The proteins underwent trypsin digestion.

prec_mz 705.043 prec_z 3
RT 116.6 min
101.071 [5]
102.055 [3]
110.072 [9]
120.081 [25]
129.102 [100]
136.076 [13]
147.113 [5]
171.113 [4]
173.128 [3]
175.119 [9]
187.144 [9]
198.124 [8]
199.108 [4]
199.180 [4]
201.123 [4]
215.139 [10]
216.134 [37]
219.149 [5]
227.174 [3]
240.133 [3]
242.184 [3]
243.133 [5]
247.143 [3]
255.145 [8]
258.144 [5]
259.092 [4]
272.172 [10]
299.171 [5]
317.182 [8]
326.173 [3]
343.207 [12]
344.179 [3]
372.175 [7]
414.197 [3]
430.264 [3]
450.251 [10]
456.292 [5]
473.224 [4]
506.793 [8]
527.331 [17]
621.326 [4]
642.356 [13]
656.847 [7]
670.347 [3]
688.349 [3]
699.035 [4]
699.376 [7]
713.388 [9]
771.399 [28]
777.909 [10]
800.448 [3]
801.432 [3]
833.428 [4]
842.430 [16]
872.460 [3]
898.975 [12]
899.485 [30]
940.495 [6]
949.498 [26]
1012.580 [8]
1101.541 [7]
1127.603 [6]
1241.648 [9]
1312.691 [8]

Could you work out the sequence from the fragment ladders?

Precursor m/z = 705.043, charge = 3+, neutral mass = 2112.107 Da.

y ions read from the C-terminal end; the starting point is water plus a proton (19.018):
y1 175.119: +156.101 = R
y2 272.172: +97.053 = P
y3 343.207: +71.035 = A
y4 456.292: +113.085 = L/I
y5 527.331: +71.039 = A
y6 642.356: +115.025 = D
y7 771.399: +129.043 = E
y8 899.485: +128.086 = K
y9 1012.580: +113.095 = L/I
y10 1127.603: +115.023 = D
y11 1241.648: +114.045 = N
y12 1312.691: +71.043 = A
The whole peptide (MH+) lies 800.42 above the last y ion, matching a stretch that the mass alone does not identify

The b ions, taken from the N-terminus, build up from a proton (1.007):
b2 216.134: +215.127 = a gap (could be K + S, in either order)
b3 317.182: +101.048 = T
b4 430.264: +113.082 = L/I
b6 688.349: +258.085 = maybe E + E
b7 801.432: +113.083 = L/I
b(n) 1101.541: +300.109 = a gap (could be H + Y, or N + W, in either order)

From these steps alone: <gap 215.127>TL<gap 258.085>LANDLKEDALAPR. L is written for L/I.

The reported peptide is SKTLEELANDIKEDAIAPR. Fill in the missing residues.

SK weighs 215.127, for the gap of 215.127.
EE weighs 258.085, for the gap of 258.085.
Whole peptide: calculated 2112.106 Da, measured 2112.107.

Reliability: 99%
Ions assigned: 102.055 E immonium; 175.119 y1; 187.144 int(TL-CO); 198.124 b2-H2O; 199.108 b2-NH3; 215.139 int(TL); 216.134 b2; 240.133 int(KE-H2O); 242.184 int(IK); 243.133 int(LE); 255.145 y2-NH3; 258.144 int(KE); 259.092 int(EE); 272.172 y2; 299.171 b3-H2O; 317.182 b3; 326.173 int(TLE-H2O); 343.207 y3; 344.179 int(TLE); 372.175 int(LEE); 414.197 int(LAND); 430.264 b4; 450.251 y8++; 456.292 y4; 473.224 int(TLEE); 506.793 y9++; 527.331 y5; 621.326 y11++; 642.356 y6; 656.847 y12++; 670.347 b6-H2O; 688.349 b6; 699.035 parent-H2O+++; 699.376 parent-H2O+++ 13C; 713.388 y13++; 771.399 y7; 777.909 y14++; 801.432 b7; 833.428 y15-H2O++; 842.430 y15++; 898.975 y16++; 899.485 y8; 940.495 y17-H2O++; 949.498 y17++; 1012.580 y9; 1101.541 b10; 1127.603 y10; 1241.648 y11; 1312.691 y12